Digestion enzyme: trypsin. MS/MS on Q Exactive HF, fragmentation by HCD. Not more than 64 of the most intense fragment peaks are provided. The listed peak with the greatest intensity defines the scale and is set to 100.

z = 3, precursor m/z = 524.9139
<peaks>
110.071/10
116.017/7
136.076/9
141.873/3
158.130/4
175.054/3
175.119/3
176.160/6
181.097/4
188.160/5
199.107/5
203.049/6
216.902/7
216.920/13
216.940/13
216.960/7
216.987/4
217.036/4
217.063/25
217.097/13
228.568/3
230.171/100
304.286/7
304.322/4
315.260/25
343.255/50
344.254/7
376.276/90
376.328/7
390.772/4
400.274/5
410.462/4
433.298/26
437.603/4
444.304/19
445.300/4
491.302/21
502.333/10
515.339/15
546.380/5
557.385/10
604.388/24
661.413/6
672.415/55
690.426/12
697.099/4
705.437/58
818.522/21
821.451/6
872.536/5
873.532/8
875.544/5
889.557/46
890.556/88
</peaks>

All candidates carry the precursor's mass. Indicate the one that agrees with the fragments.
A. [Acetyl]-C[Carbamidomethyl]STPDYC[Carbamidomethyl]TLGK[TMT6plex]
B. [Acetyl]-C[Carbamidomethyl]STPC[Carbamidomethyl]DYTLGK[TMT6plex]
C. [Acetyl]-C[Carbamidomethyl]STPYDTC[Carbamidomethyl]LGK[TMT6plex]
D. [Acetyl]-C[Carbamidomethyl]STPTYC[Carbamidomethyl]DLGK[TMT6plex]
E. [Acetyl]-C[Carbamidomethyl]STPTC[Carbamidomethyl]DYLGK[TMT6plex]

The peptide is [Acetyl]-C[Carbamidomethyl]STPTYC[Carbamidomethyl]DLGK[TMT6plex] (D).

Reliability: 99%
Matched peaks: 376.276 [y1], 433.298 [y2], 546.380 [y3], 661.413 [y4], 821.451 [y5], 203.049 [b1], 175.054 [a1], 136.076 [immonium Y], 230.171 [intact tag]